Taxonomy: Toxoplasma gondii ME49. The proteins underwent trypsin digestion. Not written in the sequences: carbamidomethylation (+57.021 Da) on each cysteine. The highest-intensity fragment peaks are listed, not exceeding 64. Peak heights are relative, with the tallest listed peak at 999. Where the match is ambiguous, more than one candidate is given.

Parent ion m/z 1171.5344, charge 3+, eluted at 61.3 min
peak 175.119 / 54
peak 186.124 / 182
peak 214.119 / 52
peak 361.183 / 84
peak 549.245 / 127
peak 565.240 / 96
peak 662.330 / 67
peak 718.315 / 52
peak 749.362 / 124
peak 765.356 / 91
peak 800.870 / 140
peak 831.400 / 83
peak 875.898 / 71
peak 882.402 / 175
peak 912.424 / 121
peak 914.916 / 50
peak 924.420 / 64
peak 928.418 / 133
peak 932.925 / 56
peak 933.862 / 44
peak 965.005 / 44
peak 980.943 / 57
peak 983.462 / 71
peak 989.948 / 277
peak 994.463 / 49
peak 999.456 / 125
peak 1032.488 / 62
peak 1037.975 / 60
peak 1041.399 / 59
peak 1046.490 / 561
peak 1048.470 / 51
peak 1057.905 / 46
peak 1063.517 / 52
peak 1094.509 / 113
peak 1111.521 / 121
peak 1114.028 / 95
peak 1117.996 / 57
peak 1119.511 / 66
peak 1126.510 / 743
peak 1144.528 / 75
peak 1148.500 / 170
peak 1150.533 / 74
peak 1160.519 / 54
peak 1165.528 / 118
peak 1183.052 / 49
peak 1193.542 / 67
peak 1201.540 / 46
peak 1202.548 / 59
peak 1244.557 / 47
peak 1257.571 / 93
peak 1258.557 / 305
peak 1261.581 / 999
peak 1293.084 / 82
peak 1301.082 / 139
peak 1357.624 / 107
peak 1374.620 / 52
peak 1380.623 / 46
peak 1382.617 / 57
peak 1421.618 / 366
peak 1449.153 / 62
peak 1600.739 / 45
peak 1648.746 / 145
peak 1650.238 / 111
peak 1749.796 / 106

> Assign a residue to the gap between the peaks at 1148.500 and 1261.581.
The match is leucine or isoleucine (L/I): gap 113.081, residue mass 113.084.

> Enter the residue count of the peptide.
A total of 31 residues.

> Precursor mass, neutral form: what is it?
(m/z − 1.00728) × 3 = 3511.581 Da.

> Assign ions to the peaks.
175.119 y1; 361.183 y3; 549.245 y5; 662.330 y6; 749.362 y7; 912.424 y8; 983.462 y9; 1111.521 y10; 1258.557 y11; 1421.618 y12; 1648.746 y14; 1749.796 y15; 1126.510 y20 2+; 1183.052 y21 2+; 1380.623 y24 2+; 1449.153 y25 2+; 1650.238 y29 2+; 214.119 b2; 882.402 b8; 1148.500 b10; 1261.581 b11; 1600.739 b15; 800.870 b15 2+; 932.925 b17 2+; 989.948 b18 2+; 1046.490 b19 2+; 1201.540 b21 2+; 1301.082 b23 2+; 1382.617 b24 2+; 1357.624 y12-CH4SO; 1094.509 y20-CH4SO 2+; 1117.996 y20-NH3 2+; 1244.557 b11-NH3; 924.420 b17-NH3 2+; 980.943 b18-H2O 2+; 1037.975 b19-NH3 2+; 1119.511 b20-NH3 2+; 186.124 a2; 1165.528 parent-H2O 3+

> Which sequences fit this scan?
NVSSEVHEHEIPGGQYTNLYM(+15.99)QAYSLGMADR (0.99)

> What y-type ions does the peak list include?
y1, y3, y5, y6, y7, y8, y9, y10, y11, y12, y14, y15, y20, y21, y24, y25 and y29.

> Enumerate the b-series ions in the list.
b2, b8, b10, b11, b15, b17, b18, b19, b21, b23 and b24.

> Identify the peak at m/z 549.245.
m/z 549.245 is assigned as y5, that is, the last 5 residues (GMADR), charge 1+.

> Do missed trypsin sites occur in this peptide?
No site was missed.